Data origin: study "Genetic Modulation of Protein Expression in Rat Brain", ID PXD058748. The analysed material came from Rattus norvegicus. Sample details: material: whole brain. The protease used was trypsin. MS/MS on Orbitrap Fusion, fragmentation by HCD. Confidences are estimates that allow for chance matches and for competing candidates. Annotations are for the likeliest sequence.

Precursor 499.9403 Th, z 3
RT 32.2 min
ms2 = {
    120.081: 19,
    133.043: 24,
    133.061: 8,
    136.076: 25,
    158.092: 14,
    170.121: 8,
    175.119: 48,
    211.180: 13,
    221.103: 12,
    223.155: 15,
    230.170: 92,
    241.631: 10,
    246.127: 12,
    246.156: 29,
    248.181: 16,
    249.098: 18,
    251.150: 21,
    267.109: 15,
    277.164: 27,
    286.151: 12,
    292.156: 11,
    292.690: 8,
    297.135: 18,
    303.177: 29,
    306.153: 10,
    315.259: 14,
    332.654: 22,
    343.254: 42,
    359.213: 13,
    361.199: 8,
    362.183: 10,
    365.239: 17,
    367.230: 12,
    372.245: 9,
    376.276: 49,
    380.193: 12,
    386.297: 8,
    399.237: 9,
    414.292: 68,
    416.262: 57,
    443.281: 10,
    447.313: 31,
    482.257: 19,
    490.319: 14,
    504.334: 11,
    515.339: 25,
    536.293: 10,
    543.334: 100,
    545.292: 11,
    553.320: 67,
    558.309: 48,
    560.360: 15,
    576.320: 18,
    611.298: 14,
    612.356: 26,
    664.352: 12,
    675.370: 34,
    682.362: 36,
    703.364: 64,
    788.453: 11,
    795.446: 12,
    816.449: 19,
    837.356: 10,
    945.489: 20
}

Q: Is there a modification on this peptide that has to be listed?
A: Yes. Reportable: a TMT 6/10/11-plex tag on the N-terminus and carbamidomethylation on C4.

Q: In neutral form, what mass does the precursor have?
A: M = (m/z − 1.00728) × 3 = 1496.799 Da.

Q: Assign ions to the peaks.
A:
b3 543.334
cleaved tag 230.170
b2 414.292
y4 553.320
b4 703.364
y3 416.262
y1 175.119
b1 343.254
y5 682.362
a4 675.370
y2 303.177
y4²⁺ 277.164
a3 515.339
imm(C(cam)) 133.043
internal HL 251.150
b6 945.489
b5 816.449
internal EH-H2O 249.098
internal EH 267.109
internal HL-CO 223.155
a1 315.259
y1-NH3 158.092
y5-H2O 664.352
y6 795.446
y2-NH3 286.151
internal LEH 380.193
a5 788.453
y4-NH3 536.293
internal LEH-H2O 362.183
y3-NH3 399.237
a2 386.297

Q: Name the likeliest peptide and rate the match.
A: (tmt)-LAEC(cam)LEHLQR
Estimated confidence: very strong, 99%
Other candidates: none found

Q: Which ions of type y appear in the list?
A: y1, y2, y3, y4, y5 and y6.

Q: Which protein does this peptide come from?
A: Calmodulin-binding transcription activator 1 (Camta1, A0A8I6G9L6), residues 1169 to 1178.